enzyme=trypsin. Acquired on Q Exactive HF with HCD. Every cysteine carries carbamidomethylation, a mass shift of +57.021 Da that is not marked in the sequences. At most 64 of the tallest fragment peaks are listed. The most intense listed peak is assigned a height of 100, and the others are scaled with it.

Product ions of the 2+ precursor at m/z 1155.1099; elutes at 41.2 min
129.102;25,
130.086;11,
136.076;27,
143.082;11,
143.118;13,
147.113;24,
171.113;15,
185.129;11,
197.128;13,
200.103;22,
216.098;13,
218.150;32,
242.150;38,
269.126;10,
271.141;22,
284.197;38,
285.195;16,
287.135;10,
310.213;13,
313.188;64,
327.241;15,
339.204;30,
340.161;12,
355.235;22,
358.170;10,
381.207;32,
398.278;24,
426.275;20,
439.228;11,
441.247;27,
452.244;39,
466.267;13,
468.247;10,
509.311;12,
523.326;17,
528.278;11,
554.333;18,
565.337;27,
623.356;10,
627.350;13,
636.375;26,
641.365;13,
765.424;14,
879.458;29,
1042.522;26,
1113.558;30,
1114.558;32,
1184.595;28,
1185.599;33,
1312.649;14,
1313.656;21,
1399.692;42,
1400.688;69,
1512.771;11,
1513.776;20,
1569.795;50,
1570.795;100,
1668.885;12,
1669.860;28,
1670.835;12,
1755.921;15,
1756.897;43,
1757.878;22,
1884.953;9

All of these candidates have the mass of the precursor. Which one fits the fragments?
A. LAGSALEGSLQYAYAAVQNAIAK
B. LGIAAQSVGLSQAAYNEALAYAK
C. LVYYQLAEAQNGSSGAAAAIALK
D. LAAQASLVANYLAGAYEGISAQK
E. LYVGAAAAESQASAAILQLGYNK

The answer is B.

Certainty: very high
Identified fragments: 129.102 is y1-H2O; 130.086 is y1-NH3; 136.076 is imm. Y; 143.082 is int. AA; 143.118 is a2; 147.113 is y1; 171.113 is b2; 185.129 is int. IA; 200.103 is int. AQ; 216.098 is int. QS; 218.150 is y2; 242.150 is int. GIA; 269.126 is int. AQS-H2O; 271.141 is int. AAQ; 284.197 is b3; 287.135 is int. AQS; 313.188 is int. GIAA; 327.241 is a4; 355.235 is b4; 358.170 is int. AAQS; 398.278 is a5; 426.275 is b5; 452.244 is y4; 554.333 is b6; 565.337 is y5; 623.356 is b7-H2O; 636.375 is y6; 641.365 is b7; 765.424 is y7; 879.458 is y8; 1042.522 is y9; 1113.558 is y10; 1114.558 is y10 isotope; 1184.595 is y11; 1185.599 is y11 isotope; 1312.649 is y12; 1313.656 is y12 isotope; 1399.692 is y13; 1400.688 is y13 isotope; 1512.771 is y14; 1513.776 is y14 isotope; 1569.795 is y15